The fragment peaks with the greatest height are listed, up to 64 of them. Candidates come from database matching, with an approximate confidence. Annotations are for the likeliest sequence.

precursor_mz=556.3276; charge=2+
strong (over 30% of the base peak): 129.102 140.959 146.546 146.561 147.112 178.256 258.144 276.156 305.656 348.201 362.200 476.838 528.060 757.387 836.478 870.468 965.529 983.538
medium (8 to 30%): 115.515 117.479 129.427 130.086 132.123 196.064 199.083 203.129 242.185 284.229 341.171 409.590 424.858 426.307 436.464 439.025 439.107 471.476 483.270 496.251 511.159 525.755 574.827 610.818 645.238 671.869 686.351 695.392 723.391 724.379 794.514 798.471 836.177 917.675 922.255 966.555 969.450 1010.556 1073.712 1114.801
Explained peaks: 129.102: y1-H2O; 130.086: y1-NH3; 147.112: y1; 242.185: b2; 258.144: y2-H2O; 276.156: y2; 426.307: b4; 483.270: b9^2; 686.351: y6; 757.387: y7; 870.468: y8; 965.529: b9; 983.538: y9
Rank 1: KLIATTAHEK [very high, 99%]
Calculated monoisotopic mass: 1110.6397 Da
Precursor mass error: +0.8 ppm
Share of listed intensity explained: 28%
Bond coverage: 6 of 9
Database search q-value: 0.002
Protein match: Tyrosine-protein kinase SYK (SYK, P43405)
Location: 156-165
Species: Homo sapiens
Residues whose order the peaks leave open: T5-H8

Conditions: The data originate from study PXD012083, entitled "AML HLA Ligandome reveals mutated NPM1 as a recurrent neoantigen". Origin (species): Homo sapiens. Sample conditions: clinical group: acute myeloid leukemia; extract: HLA-bound peptides (immunoprecipitation). Keep in mind that nobody digested this sample with a protease before measuring it. Fragmentation | HCD.